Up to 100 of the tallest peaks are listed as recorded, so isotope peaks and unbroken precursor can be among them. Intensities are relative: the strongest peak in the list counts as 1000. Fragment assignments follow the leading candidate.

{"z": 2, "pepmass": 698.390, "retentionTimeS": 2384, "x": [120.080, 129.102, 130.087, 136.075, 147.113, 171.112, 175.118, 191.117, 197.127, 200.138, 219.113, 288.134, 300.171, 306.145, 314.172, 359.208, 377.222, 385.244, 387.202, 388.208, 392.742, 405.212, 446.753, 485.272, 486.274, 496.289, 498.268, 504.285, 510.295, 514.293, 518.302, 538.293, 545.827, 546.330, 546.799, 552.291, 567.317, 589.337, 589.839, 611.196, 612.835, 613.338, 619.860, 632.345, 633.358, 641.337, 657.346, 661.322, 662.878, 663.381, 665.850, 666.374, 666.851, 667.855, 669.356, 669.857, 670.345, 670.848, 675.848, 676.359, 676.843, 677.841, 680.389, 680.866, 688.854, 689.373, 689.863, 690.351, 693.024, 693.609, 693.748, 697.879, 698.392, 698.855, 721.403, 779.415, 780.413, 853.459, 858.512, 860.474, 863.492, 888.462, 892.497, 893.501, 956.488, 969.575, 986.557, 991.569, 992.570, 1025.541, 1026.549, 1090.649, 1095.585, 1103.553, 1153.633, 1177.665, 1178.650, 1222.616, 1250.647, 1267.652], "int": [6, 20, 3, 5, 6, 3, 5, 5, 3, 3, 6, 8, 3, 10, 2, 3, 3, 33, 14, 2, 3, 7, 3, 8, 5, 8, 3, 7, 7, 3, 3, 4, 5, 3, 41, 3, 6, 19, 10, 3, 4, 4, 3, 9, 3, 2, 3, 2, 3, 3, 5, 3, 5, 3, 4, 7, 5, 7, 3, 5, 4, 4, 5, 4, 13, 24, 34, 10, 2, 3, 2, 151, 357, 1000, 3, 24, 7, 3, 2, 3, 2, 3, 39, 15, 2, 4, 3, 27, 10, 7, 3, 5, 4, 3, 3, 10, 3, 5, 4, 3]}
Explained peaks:
175.12	y1 +R
518.30	y4 +TKN
632.35	y5 +N
779.42	y6 +F
892.50	y7 +L
446.75	y7^2+
991.57	y8 +V
496.29	y8^2+
1090.65	y9 +V
545.83	y9^2+
1177.67	y10 +S
589.34	y10^2+
662.88	y11^2+ +F
219.11	b2 +AF
306.15	b3 +S
405.21	b4 +V
504.29	b5 +V
288.13	b3-H2O
387.20	b4-H2O
860.47	b8-H2O
191.12	a2
698.39	precursor^2+
120.08	immonium F
388.21	b4-H2O isotope
546.33	y9^2+ isotope
589.84	y10^2+ isotope
663.38	y11^2+ isotope
780.41	y6 isotope
893.50	y7 isotope
992.57	y8 isotope
Best match: AFSVVLFNTKNR
Confidence: 0.99
Competing matches: none
Mods: none
Calculated monoisotopic mass: 1394.7670 Da
Explained intensity: 29%
Backbone bonds with an ion: 9 of 11
Measured neutral mass: 1394.765 Da

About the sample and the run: Recorded for this sample: run type: standard. The fragments were produced by HCD. Origin: chemical peptide synthesis.